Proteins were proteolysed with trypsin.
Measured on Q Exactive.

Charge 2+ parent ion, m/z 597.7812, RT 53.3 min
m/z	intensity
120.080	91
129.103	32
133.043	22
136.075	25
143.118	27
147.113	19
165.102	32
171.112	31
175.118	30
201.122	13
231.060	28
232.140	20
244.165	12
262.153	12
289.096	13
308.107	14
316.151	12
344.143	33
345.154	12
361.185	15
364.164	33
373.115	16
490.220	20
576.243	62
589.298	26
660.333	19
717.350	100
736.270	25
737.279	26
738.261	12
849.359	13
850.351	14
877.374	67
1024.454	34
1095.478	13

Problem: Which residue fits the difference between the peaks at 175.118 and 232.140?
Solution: The match is glycine (G): gap 57.022, residue mass 57.021.

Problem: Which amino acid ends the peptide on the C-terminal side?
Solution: Arginine (R)

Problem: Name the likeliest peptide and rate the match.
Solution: VAFC[+57.0215]GAVEEGR [high]

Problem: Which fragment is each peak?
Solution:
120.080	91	immonium F
129.103	32	none
133.043	22	immonium C(cam)
136.075	25	none
143.118	27	a2
147.113	19	none
165.102	32	none
171.112	31	b2
175.118	30	y1
201.122	13	none
231.060	28	none
232.140	20	y2
244.165	12	none
262.153	12	none
289.096	13	int C[+57.0215]GA
308.107	14	int FC[+57.0215]
316.151	12	none
344.143	33	none
345.154	12	none
361.185	15	y3
364.164	33	none
373.115	16	none
490.220	20	y4
576.243	62	none
589.298	26	y5
660.333	19	y6
717.350	100	y7
736.270	25	none
737.279	26	none
738.261	12	none
849.359	13	none
850.351	14	none
877.374	67	y8
1024.454	34	y9
1095.478	13	y10
Apparently also in the isolation window: DDILC[+57.0215]PDC[+57.0215]GK/2 at m/z 596.75, with y1 147.113, b2 231.060, b3 344.143, y3 364.164, y5 576.243, y6 736.270, y7 849.359